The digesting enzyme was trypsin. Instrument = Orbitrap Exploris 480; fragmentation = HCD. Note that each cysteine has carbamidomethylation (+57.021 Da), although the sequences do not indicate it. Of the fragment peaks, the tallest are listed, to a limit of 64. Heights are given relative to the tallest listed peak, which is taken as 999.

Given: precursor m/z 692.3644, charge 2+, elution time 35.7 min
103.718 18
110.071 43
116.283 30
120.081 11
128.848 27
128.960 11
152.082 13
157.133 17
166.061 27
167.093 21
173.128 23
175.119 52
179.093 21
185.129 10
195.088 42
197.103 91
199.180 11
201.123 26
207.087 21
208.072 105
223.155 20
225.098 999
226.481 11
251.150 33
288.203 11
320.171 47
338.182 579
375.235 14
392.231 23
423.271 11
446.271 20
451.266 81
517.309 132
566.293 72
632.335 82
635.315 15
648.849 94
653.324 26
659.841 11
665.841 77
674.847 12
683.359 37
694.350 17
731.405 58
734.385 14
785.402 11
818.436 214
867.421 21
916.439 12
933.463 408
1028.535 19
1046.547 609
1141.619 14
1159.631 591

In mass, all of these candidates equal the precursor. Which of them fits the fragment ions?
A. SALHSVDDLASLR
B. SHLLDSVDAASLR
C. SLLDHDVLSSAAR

Option: B; peptide: SHLLDSVDAASLR. Count the b and y ions that match: 5 for A, 18 for B and 5 for C.

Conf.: 0.99
Peak labels: 110.071 -> imm(H), 173.128 -> internal SL-CO, 175.119 -> y1, 197.103 -> a2, 201.123 -> internal SL, 207.087 -> b2-H2O, 223.155 -> internal HL-CO, 225.098 -> b2, 251.150 -> internal HL, 288.203 -> y2, 320.171 -> b3-H2O, 338.182 -> b3, 375.235 -> y3, 423.271 -> a4, 446.271 -> y4, 451.266 -> b4, 517.309 -> y5, 566.293 -> b5, 632.335 -> y6, 635.315 -> b6-H2O, 648.849 -> y12 2+, 653.324 -> b6, 683.359 -> precursor-H2O 2+, 731.405 -> y7, 734.385 -> b7-H2O, 818.436 -> y8, 867.421 -> b8, 916.439 -> y9-NH3, 933.463 -> y9, 1028.535 -> y10-H2O, 1046.547 -> y10, 1141.619 -> y11-H2O, 1159.631 -> y11